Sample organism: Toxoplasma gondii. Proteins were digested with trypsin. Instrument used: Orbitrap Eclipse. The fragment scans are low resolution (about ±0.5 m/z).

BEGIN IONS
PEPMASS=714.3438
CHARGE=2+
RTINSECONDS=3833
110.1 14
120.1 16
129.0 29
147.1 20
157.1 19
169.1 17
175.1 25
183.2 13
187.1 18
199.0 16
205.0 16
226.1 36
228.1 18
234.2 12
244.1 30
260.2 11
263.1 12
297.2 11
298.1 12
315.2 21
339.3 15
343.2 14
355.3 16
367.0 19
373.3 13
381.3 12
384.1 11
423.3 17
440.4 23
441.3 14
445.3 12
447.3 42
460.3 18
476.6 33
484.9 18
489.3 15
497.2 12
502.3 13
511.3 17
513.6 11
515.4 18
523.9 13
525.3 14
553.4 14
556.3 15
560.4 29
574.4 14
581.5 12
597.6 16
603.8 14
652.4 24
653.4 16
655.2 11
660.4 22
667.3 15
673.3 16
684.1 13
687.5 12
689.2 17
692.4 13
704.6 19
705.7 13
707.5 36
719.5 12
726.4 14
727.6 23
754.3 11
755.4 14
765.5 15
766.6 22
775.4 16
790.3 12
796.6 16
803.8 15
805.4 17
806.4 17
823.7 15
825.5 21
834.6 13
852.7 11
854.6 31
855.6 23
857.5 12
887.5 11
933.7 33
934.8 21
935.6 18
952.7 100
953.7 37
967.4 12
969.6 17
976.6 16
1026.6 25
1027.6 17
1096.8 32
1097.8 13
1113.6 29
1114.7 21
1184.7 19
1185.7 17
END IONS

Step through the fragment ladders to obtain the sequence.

With m/z 714.3438 and charge 2+, the precursor has a neutral mass of 1426.673 Da.

For the y series, read from the C-terminus and start from water plus a proton (19.018):
y1 147.1: +128.1 = K/Q
y 447.3: +300.2 = a gap, perhaps H + Y, or N + W
y 560.4: +113.1 = L/I
y 707.5: +147.1 = F
y 854.6: +147.1 = F
y 969.6: +115.0 = D
y 1026.6: +57.0 = G
y 1113.6: +87.0 = S
y 1184.7: +71.1 = A
The last y ion falls 243.0 short of MH+, which corresponds to a gap, perhaps D + K/Q, or E + N, or G + W, or R + S

b ladder (N-terminus first), start = proton (1.007):
b2 244.1: +243.1 = a gap, perhaps D + K/Q, or E + N, or G + W, or R + S
b3 315.2: +71.1 = A
b 574.4: +259.2 = a gap, perhaps C(+57.02) + V, or K/Q + M

These singly charged ions give only part of the sequence: {243.1}ASGDFFL{300.2}(K/Q). L = Leu or Ile.

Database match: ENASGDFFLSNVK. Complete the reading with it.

Gap 243.1 -> EN (243.086)
Gap 300.2 -> SNV (300.143)
Its calculated mass is 1426.673 Da, and the precursor gives 1426.673.

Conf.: 99%
Interpreted peaks:
immonium F 120.1
y1 147.1
b2-H2O 226.1
b2 244.1
b3-H2O 297.2
b3-NH3 298.1
b3 315.2
y3-NH3 343.2
y4 447.3
b6-H2O 556.3
y5 560.4
b6 574.4
y6 707.5
y7 854.6
y8 969.6
y9 1026.6
y9 iso1 1027.6
y10 1113.6
y10 iso1 1114.7
y11 1184.7
y11 iso1 1185.7